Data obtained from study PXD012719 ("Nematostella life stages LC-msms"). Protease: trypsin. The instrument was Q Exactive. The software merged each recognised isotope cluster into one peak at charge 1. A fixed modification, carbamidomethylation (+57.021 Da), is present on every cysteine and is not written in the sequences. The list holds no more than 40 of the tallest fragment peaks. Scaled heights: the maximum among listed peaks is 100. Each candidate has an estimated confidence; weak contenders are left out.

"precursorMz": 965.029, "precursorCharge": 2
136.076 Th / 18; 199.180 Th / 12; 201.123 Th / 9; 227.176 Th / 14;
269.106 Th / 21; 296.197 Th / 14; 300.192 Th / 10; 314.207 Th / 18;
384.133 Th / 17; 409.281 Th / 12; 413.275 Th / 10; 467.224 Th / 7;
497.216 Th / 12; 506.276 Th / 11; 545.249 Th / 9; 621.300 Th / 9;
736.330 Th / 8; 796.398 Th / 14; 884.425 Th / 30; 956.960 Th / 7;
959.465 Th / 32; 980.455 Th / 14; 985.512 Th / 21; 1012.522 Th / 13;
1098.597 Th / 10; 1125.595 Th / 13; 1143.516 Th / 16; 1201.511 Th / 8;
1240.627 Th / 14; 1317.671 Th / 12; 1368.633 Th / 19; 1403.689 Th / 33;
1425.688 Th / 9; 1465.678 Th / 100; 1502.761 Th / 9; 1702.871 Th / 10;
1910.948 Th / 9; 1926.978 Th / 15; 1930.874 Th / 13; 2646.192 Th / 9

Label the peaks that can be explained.
ion	m/z
y4	545.249
y7	884.425
y8	1012.522
y9	1125.595
y10	1240.627
y11	1403.689
y12	1502.761
y14	1702.871
b2	227.176
b3	314.207
b3-H2O	296.197
b4-H2O	409.281
a2	199.180
internal SLV	300.192
internal LSLV	413.275
immonium Y	136.076

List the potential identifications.
1. LLSLVYDIKPELHQNF [99%]

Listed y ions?
y4, y7, y8, y9, y10, y11, y12 and y14.

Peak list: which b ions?
b2 and b3.